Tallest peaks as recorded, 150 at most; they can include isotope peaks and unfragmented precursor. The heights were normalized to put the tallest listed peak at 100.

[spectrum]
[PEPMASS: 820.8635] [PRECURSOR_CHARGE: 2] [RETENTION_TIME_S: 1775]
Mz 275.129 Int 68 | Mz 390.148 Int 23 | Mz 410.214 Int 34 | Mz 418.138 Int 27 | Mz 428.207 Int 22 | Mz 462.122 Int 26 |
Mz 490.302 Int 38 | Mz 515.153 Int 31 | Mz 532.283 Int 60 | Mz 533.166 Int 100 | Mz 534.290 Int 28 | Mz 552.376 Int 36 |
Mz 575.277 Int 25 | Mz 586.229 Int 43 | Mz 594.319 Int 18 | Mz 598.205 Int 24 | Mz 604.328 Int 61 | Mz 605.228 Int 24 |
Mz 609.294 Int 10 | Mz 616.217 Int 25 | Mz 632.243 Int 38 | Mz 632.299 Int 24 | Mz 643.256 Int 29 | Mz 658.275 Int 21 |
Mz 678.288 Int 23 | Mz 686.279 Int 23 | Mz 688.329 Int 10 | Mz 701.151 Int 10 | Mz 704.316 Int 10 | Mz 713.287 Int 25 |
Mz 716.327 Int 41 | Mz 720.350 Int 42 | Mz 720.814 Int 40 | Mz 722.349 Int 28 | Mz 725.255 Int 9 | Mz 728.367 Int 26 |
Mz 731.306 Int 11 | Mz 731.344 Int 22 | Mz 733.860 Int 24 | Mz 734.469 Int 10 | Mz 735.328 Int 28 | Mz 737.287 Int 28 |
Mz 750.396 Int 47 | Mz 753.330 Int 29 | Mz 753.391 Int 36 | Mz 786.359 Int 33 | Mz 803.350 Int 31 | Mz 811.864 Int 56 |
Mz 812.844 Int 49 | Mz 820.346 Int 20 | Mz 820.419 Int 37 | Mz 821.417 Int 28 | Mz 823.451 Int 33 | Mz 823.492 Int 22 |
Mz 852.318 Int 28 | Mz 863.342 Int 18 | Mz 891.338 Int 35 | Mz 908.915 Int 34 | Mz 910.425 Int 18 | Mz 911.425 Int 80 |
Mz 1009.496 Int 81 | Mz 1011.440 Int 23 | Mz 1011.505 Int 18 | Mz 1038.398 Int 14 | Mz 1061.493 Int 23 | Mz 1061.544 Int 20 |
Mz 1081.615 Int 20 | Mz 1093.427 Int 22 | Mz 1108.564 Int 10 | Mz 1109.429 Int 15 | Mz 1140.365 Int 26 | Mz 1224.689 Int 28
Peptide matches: {"AEGC[Carbamidomethyl]DVVC[Carbamidomethyl]FAGNVSR": "99%"}
Modified residues: carbamidomethylation on C4 and carbamidomethylation on C8 | Explained intensity: 30% | Bond coverage: 8 of 14 | Protein: UDP-2,3-diacylglucosamine pyrophosphatase LpxI (lpxI, Q9A716) | Protein's organism: Caulobacter vibrioides
Annotation: 390.148 (a4); 418.138 (b4); 515.153 (b5-18); 532.283 (y5); 533.166 (b5); 632.243 (b6); 713.287 (b7-18); 720.814 (y13(2+)); 731.306 (b7); 750.396 (y7); 811.864 (precursor-18(2+)); 863.342 (a8); 891.338 (b8); 910.425 (y8); 1009.496 (y9); 1038.398 (b9); 1108.564 (y10); 1109.429 (b10)

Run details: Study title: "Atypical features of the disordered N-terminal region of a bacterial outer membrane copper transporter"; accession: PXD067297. The sample derives from Caulobacter vibrioides NA1000. Proteolysis was carried out with trypsin. The measurements were made on timsTOF Pro.